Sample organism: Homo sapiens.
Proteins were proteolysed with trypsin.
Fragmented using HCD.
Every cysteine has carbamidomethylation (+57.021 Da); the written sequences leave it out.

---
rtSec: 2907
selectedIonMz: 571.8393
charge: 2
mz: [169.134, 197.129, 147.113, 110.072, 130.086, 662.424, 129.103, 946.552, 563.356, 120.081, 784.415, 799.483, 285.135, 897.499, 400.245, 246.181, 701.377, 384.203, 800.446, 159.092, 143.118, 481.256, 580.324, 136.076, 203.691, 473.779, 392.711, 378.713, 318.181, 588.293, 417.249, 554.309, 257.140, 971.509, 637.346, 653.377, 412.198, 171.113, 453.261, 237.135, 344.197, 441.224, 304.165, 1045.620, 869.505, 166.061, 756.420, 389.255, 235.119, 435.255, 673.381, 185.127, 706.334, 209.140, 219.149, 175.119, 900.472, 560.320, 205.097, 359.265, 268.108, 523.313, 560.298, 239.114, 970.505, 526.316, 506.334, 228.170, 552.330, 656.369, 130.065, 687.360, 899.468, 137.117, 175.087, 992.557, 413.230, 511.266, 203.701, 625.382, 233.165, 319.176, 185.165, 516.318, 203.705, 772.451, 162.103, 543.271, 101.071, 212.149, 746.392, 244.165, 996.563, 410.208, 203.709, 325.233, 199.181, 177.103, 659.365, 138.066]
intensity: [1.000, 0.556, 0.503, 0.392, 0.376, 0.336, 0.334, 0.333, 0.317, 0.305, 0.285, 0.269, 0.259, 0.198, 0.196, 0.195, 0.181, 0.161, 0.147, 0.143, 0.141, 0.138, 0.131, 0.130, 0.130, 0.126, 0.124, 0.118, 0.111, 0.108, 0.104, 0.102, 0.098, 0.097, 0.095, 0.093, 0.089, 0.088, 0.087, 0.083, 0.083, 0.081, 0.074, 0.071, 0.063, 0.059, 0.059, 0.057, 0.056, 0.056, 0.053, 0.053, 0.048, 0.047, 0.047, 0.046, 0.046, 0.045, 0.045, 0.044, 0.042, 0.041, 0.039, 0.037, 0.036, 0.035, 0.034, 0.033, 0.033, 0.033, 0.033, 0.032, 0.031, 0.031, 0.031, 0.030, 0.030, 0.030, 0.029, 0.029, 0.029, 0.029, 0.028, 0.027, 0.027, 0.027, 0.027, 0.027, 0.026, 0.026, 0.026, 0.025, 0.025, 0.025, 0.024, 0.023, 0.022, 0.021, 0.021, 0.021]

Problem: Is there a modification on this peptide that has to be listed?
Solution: No modification to report.

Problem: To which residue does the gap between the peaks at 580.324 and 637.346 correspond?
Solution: Taking the difference yields 57.022, in agreement with glycine (G), residue mass 57.021.

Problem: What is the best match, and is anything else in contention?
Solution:
1) PVFHVGFLVK: 0.99

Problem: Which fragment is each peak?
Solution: a2 169.134 | b2 197.129 | y1 147.113 | imm(H) 110.072 | y1-NH3 130.086 | y6 662.424 | y1-H2O 129.103 | y8 946.552 | y5 563.356 | imm(F) 120.081 | b7 784.415 | y7 799.483 | FH internal 285.135 | b8 897.499 | y7++ 400.245 | y2 246.181 | VFH internal 384.203 | b4 481.256 | b5 580.324 | y8++ 473.779 | b7++ 392.711 | GFL internal 318.181 | VGFL internal 417.249 | FH-CO internal 257.140 | b6 637.346 | a4 453.261 | HV internal 237.135 | b3 344.197 | FHVG internal 441.224 | VGF internal 304.165 | y9 1045.620 | a8 869.505 | a7 756.420 | HV-CO internal 209.140 | GF internal 205.097 | y3 359.265 | y9++ 523.313 | y4 506.334 | y2-H2O 228.170 | a5 552.330 | b6++ 319.176 | b9 996.563 | GF-CO internal 177.103

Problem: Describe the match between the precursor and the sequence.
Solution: The calculated value is m/z 571.8397, and the resulting error is -0.7 ppm.

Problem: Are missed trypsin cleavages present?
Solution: Count: 0.